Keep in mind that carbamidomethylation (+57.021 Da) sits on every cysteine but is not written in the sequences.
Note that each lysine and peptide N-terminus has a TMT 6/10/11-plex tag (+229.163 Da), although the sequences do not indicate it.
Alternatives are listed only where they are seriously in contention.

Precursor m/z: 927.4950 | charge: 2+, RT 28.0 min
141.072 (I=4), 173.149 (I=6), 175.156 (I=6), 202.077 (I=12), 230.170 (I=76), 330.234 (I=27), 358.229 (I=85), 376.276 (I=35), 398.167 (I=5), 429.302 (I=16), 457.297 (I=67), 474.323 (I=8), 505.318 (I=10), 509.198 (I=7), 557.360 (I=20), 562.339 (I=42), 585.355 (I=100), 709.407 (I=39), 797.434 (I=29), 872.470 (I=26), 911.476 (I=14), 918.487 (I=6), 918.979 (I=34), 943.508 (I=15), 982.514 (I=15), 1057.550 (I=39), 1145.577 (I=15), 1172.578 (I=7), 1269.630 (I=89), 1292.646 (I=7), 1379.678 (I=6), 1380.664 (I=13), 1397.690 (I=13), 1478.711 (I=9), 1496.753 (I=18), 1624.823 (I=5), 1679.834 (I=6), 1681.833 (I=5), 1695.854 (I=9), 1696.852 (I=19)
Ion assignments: y(1) 376.276; y(2) 505.318; y(3) 562.339; y(4) 709.407; y(5) 872.470; y(6) 943.508; y(7) 1057.550; y(8) 1172.578; y(9) 1269.630; y(10) 1397.690; y(11) 1496.753; b(1) 358.229; b(2) 457.297; b(3) 585.355; b(5) 797.434; b(6) 911.476; b(7) 982.514; b(8) 1145.577; b(9) 1292.646; b(11) 1478.711; y(10)-H2O 1379.678; y(10)-NH3 1380.664; a(1) 330.234; a(2) 429.302; a(3) 557.360; parent-H2O 2+ 918.487; parent-NH3 2+ 918.979; int PDNA 398.167; tag ion 230.170
Sequence: QVQPDNAYFGEK
Est. probability: 0.99
Runners-up: none in contention
Modifications: only the fixed ones
Calculated mass: 1852.9725 Da
Protein: Pantothenate synthetase (panC, A0A4V6IBF7)
Protein positions: 140-151
Order taken from the database: none

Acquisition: The sample was sourced from Chryseobacterium sp. P567. Conditions of this sample: strain: WX1; material: cells; time: 24 h; medium: doxycycline degradation medium. The protein sample was treated with trypsin for digestion. These are HCD spectra acquired on Orbitrap Exploris 480.